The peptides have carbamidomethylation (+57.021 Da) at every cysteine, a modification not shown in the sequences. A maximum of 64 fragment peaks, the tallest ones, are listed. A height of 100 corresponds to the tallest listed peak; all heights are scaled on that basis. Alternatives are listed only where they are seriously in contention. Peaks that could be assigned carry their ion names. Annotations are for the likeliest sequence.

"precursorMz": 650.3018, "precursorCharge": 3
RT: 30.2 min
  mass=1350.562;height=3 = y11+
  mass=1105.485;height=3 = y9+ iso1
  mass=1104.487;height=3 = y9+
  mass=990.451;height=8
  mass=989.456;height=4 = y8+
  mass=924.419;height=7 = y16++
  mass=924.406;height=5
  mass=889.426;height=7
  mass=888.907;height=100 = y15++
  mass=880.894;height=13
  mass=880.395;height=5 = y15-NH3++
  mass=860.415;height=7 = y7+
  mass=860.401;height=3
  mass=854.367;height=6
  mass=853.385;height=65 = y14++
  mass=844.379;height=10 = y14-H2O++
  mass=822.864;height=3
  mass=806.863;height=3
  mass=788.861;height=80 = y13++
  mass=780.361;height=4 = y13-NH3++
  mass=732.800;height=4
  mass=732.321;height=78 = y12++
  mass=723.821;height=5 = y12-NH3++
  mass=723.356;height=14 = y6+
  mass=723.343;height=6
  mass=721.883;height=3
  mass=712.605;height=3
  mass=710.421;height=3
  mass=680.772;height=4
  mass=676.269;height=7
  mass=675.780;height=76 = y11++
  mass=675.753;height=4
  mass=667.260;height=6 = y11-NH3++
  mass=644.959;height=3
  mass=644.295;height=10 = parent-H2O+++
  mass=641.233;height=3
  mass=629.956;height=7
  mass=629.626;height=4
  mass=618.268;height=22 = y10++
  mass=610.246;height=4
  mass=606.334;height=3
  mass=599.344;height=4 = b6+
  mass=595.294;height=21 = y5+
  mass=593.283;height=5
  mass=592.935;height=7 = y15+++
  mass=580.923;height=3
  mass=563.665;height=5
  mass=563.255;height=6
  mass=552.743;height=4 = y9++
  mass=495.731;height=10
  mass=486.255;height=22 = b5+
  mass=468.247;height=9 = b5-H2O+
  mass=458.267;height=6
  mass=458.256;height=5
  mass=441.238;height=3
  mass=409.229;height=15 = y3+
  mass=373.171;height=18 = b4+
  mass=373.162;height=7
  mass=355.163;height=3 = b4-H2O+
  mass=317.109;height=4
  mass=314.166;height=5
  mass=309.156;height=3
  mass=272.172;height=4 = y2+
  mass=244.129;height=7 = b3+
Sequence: TAAELIDMDEHQGEHPR
Confidence: near certain
Modifications: none; Molecular formula: C80H125N25O30S; Calculated mass: 1947.8745 Da; Share of listed intensity explained: 78%; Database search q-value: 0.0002; Source protein: glutamate formimidoyltransferase (NEF87_002879, A0ABY6HVK0); Residues: 67-83

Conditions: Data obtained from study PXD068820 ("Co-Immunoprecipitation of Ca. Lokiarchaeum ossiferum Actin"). In terms of species, the sample is from Candidatus Lokiarchaeum ossiferum. Conditions of this sample: material: formaldehyde-crosslinked cell lysate; treatment: IgG beads (control); extract: immunoprecipitation, on-bead digest. The sample was digested using trypsin. Mass spectrometer used: timsTOF HT.